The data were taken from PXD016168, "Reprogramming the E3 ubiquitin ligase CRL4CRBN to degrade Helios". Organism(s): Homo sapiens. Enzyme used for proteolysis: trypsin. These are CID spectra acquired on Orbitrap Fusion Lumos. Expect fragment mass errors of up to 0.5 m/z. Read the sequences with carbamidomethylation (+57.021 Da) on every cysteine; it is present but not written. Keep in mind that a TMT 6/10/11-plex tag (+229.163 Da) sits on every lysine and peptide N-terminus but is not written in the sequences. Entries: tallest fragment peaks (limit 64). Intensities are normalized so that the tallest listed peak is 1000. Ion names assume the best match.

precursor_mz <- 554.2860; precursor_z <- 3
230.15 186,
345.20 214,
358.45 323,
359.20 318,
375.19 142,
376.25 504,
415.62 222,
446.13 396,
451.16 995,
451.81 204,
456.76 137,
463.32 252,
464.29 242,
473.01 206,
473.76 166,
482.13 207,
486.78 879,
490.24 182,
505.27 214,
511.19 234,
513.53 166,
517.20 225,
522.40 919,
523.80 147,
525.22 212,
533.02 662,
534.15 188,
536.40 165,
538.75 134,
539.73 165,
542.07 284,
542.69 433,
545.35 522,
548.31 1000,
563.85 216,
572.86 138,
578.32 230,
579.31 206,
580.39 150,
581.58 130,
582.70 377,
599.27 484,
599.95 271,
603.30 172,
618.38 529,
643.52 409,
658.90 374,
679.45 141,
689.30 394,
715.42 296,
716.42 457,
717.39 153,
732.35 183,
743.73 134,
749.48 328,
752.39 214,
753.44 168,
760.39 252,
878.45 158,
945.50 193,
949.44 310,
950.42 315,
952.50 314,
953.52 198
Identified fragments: y(3) (375.19), y(4) (446.13), y(5) (517.20), y(6) (618.38), y(7) (689.30), y(7)++ (345.20), y(8) (760.39), y(10) (945.50), y(11)++ (538.75), b(4) (716.42), b(6)++ (451.16), b(7)++ (486.78), b(8)++ (522.40), b(9)++ (572.86), b(12)++ (679.45), b(13)++ (743.73), prec-H2O+++ (548.31), b(4) isotope (717.39)
Suggested sequence: HFAMNAAATAAAER (99%)
Theoretical neutral mass: 1659.8354 Da
Precursor error: +0.5 ppm
Bonds covered: 10 of 13
Taxon: Homo sapiens
Measured neutral mass: 1659.836 Da
Residues whose order the peaks leave open: H1-A3, N5-A6